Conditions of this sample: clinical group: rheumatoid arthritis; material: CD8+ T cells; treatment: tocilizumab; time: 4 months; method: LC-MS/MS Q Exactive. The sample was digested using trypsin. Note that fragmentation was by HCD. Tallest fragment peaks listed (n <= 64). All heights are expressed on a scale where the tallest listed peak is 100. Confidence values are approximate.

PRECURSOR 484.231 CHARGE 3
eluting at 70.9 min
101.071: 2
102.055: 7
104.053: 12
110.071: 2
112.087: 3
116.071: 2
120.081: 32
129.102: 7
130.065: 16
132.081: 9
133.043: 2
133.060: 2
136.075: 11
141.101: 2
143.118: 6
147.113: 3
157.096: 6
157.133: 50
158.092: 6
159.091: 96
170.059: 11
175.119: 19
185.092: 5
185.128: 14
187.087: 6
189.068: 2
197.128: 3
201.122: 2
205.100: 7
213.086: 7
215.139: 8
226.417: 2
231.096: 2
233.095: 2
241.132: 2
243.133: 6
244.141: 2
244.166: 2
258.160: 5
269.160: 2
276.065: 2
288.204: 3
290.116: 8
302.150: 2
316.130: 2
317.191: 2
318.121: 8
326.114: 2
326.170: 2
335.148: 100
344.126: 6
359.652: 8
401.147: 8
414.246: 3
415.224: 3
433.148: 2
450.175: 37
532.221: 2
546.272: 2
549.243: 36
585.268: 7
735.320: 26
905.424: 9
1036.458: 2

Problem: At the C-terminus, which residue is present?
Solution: Arginine (R).

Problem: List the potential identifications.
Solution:
1. ALETMGLWVDC(+57.02)R: 99%

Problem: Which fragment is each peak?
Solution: 102.055 Imm-E; 104.053 Imm-M; 112.087 Imm-R-NH3; 133.043 Imm-C(cam); 157.133 a2; 158.092 y1-NH3; 159.091 Imm-W; 175.119 y1; 185.128 b2; 189.068 int MG; 205.100 int TM-CO; 213.086 int ET-H2O; 215.139 int LE-CO; 231.096 int ET; 233.095 int TM; 243.133 int LE; 276.065 int DC(+57.02); 290.116 int TMG; 302.150 int MGL; 318.121 y2-NH3; 335.148 y2; 359.652 y5-NH3^2+; 433.148 y3-NH3; 450.175 y3; 532.221 y4-NH3; 549.243 y4; 585.268 b6-H2O; 735.320 y5; 905.424 y7; 1036.458 y8

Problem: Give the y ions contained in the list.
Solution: y1, y2, y3, y4, y5, y7 and y8.

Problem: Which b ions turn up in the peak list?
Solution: b2.

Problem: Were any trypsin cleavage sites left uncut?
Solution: No, none.

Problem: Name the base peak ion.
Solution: The signal at m/z 335.148 corresponds to y2, namely the last 2 residues (CR), charge 1+.